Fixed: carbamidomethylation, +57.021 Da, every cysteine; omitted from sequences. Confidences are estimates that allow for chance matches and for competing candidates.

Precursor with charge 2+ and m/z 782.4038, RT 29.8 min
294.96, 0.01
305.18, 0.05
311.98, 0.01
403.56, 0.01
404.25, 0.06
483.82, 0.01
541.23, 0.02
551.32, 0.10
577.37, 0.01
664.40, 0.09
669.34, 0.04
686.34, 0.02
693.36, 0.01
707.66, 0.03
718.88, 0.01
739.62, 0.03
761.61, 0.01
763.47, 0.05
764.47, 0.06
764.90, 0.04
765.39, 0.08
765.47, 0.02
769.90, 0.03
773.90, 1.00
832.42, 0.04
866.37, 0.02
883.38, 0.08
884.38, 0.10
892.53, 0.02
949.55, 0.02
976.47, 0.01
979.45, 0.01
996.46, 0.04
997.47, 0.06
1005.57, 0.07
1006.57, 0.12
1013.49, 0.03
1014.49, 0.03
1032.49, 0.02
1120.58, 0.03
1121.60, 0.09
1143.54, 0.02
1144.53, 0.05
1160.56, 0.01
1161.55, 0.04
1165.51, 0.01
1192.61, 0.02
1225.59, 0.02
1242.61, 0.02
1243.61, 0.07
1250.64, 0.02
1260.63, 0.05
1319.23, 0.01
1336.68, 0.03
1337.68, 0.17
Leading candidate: QVSEDGGQVLFVGTK
Confidence: 0.99
Other possibilities: n/a
Formula: C68H110N18O24 | Calculated monoisotopic mass: 1562.7940 Da | Share of listed intensity explained: 22% | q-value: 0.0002 | Protein match: Small ribosomal subunit protein uS2 (rpsB, P66543) | Precursor neutral mass: 1562.793 Da | Residues the ladder does not order: Q1-V2, S3-D5, G6-Q8, G13-K15
Assigned peaks: {"305.18": "y(3)", "404.25": "y(4)", "541.23": "b(5)-H2O", "551.32": "y(5)", "664.40": "y(6)", "763.47": "y(7)", "883.38": "b(9)-NH3", "996.46": "b(10)-NH3", "1005.57": "y(10)", "1013.49": "b(10)", "1014.49": "b(10) 13C", "1160.56": "b(11)", "1242.61": "b(12)-NH3", "1336.68": "y(13)"}

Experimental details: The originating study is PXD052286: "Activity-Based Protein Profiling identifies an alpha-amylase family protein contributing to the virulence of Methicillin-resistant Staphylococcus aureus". The sample originates from Staphylococcus aureus. Sample details: strain: USA300 JE2; material: cells; medium: tryptic soy agar with 100 mM MgCl2; time: 24 h growth; extract: streptavidin enrichment of probe-labelled proteins. Protein cleavage by trypsin. Measured on LTQ Orbitrap (CID).